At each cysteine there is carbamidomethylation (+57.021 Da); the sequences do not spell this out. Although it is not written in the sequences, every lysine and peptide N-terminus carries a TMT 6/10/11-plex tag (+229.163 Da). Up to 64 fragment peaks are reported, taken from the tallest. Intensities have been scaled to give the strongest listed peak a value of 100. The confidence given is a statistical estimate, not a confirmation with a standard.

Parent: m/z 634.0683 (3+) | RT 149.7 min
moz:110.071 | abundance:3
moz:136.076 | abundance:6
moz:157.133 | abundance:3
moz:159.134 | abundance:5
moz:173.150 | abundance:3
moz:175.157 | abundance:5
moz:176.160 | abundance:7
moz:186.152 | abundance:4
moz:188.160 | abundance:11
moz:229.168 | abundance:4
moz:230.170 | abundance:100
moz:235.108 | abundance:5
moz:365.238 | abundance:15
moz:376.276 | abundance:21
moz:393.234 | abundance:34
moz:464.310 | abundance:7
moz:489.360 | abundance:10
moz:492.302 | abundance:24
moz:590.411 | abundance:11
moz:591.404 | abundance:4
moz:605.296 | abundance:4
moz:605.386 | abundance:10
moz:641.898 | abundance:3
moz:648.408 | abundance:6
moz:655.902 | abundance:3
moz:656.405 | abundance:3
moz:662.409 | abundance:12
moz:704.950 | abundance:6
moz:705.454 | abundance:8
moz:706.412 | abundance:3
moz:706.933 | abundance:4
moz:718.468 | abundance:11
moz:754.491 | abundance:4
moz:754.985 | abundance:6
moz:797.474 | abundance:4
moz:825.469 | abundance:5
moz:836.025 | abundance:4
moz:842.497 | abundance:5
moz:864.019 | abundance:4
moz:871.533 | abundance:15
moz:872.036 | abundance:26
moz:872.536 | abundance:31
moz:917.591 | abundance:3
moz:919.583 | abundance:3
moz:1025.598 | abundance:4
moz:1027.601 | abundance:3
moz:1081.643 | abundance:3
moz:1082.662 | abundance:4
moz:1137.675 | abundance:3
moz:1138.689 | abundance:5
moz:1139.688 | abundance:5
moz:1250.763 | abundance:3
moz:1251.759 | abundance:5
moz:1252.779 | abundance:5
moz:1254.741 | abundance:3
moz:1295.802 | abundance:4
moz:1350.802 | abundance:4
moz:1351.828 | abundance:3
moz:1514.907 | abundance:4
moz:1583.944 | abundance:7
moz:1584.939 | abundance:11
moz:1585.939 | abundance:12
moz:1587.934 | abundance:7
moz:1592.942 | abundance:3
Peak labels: y1 = 376.276, y2 = 489.360, y3 = 590.411, y4 = 718.468, y7 = 1295.802, y7^2 = 648.408, y8^2 = 704.950, y9^2 = 754.491, b1 = 393.234, b2 = 492.302, b3 = 605.386, b4 = 662.409, b5 = 825.469, b7^2 = 655.902, a1 = 365.238, a2 = 464.310, a5 = 797.474, internal GYKQ = 706.412, Imm-Y = 136.076, tag ion = 230.170, b7^2 M+1 = 656.405, y8^2 M+1 = 705.454
Putative IDs:
#1 YVLGYKQTLK (firm, 99%)
PTMs: only the fixed ones | Calculated mass: 1899.1802 Da | Backbone bonds with an ion: 9 of 9 | Measured neutral mass: 1899.183 Da

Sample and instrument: Organism(s): Mus musculus. The study asks how a stem-loop in the 5' UTR of mouse Hoxa9 mRNA recruits ribosomes through rRNA expansion segment ES9S. RNA-protein complexes were pulled down with 4xS1m-aptamer fusion RNAs (Hoxa9 elements P3 and P4 in C3H/10T1/2 cell lysate; Hoxa9 IRES180 and an unrelated viral IRES in E11.5 embryo lysate) against an aptamer-only control, and quantified by TMT 6plex. Sample conditions: strain: C3H/10T1/2; material: cell lysate; extract: 4xS1m aptamer RNA pulldown, RNase A eluate. The proteins underwent trypsin digestion. Fragmentation: HCD; instrument: LTQ Orbitrap Elite.